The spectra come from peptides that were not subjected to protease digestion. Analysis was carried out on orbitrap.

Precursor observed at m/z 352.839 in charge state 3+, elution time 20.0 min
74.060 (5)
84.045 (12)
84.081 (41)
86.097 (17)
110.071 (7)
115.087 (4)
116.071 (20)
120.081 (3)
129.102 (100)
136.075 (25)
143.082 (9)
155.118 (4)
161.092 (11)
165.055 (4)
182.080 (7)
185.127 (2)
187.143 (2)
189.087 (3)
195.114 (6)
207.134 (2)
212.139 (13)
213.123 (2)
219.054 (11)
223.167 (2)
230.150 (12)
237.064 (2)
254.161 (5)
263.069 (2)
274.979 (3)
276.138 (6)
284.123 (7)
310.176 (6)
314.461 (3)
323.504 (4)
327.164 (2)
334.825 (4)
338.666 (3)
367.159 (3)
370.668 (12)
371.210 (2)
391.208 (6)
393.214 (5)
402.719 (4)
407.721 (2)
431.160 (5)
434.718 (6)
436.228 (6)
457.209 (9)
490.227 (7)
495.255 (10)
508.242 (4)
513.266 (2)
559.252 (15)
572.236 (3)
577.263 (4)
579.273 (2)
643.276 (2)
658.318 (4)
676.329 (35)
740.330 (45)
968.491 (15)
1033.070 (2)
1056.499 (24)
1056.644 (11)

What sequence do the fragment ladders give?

The precursor at m/z 352.839 with charge 3+ has a neutral mass of 1055.495 Da.

y-ion ladder, read starting at the C-terminus, from H2O plus a proton (19.018):
y1 182.080: +163.062 = Y
y2 310.176: +128.096 = K
y3 457.209: +147.033 = M(+15.99)
y4 572.236: +115.027 = D
y5 643.276: +71.040 = A
y6 740.330: +97.054 = P
Going from the last y ion to the whole peptide (MH+): 316.17 = an open gap

From these steps alone: [316.17]PADM[+15.9949]KY.

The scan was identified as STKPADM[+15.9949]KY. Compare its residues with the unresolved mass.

- STK: calculated 316.175, observed 316.17
Peptide mass: 1055.496 Da (calculated).

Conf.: very strong, 99%
Annotated peaks: 182.08 -> y1, 310.18 -> y2, 457.21 -> y3, 572.24 -> y4, 643.28 -> y5, 740.33 -> y6, 370.67 -> y6(2+), 434.72 -> y7(2+), 189.09 -> b2, 393.21 -> y3-64, 508.24 -> y4-64, 676.33 -> y6-64, 338.67 -> y6-64(2+), 402.72 -> y7-64(2+), 161.09 -> a2, 1056.50 -> p, 284.12 -> internal PAD, 431.16 -> internal PADM[+15.9949], 559.25 -> internal PADM[+15.9949]K, 74.06 -> Imm-T, 84.08 -> Imm-K-17, 136.08 -> Imm-Y